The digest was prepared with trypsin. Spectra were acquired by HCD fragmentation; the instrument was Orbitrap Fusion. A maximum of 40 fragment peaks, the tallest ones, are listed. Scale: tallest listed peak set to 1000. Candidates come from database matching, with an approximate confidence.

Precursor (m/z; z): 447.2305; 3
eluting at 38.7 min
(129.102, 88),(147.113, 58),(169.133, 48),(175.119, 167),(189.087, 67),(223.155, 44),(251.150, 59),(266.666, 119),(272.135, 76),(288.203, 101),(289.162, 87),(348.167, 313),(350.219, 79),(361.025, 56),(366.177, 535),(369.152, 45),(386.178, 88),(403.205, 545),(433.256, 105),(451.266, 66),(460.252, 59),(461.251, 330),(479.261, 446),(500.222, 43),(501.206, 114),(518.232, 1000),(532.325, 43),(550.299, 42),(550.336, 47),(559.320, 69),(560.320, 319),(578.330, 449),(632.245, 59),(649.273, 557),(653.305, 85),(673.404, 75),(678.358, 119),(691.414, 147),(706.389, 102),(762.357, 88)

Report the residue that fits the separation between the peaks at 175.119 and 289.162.
The distance between the peaks is 114.043, which fits the residue mass of asparagine (N), 114.043.

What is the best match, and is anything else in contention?
1) EVHIVLMDNNR: firm

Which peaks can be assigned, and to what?
518.232 (y4), 649.273 (y5), 403.205 (y3), 366.177 (b3), 578.330 (b5), 479.261 (b4), 461.251 (b4-H2O), 560.320 (b5-H2O), 348.167 (b3-H2O), 175.119 (y1), 691.414 (b6), 501.206 (y4-NH3), 762.357 (y6), 386.178 (y3-NH3), 289.162 (y2), 350.219 (internal VHI), 272.135 (y2-NH3), 673.404 (b6-H2O), 451.266 (a4), 632.245 (y5-NH3), 251.150 (internal HI), 550.336 (a5), 223.155 (internal HI-CO), 500.222 (y4-H2O)

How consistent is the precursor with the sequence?
Computed m/z 447.2311, giving -1.3 ppm error.

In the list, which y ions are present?
y1, y2, y3, y4, y5 and y6.